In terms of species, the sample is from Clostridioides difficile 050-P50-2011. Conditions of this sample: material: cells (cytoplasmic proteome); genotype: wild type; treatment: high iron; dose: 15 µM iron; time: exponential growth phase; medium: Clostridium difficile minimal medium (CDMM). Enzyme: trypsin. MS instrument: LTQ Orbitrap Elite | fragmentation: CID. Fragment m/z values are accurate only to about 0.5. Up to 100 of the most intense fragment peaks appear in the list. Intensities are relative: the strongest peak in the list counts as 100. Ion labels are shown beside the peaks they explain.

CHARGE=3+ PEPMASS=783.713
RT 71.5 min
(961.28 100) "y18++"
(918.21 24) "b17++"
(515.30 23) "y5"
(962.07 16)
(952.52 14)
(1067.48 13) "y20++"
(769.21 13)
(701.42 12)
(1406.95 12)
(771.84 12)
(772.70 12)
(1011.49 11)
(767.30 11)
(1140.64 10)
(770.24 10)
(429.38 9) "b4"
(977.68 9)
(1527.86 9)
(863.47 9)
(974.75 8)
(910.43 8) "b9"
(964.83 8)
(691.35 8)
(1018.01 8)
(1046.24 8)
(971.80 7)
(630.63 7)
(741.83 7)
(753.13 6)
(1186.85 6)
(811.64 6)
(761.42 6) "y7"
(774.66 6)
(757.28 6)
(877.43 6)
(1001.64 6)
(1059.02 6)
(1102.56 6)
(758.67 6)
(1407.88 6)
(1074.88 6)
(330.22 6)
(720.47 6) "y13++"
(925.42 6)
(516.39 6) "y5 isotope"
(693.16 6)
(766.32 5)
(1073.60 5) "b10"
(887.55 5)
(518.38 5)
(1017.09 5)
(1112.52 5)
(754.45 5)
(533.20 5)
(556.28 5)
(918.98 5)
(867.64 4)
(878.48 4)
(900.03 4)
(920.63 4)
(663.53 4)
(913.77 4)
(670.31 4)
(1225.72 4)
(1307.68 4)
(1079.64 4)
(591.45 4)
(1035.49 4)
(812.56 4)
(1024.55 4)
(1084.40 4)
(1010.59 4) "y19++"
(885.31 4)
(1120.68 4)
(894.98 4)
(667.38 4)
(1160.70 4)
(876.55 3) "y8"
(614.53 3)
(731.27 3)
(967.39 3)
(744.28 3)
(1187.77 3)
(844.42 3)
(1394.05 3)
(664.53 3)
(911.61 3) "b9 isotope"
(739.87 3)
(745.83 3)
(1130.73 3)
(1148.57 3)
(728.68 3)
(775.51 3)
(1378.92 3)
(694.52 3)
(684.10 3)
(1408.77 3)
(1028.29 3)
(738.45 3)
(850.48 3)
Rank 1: SELVPGDIVYIETGDM[Oxidation]VPADGR - 99%
Formula: C101H161N25O37S
Share of listed intensity explained: 30%
Backbone bonds with an ion: 8 of 21
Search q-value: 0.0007
Stretches of unproven order: S1-E2, P5-V9, I11-G14, M16-V17, P18-R22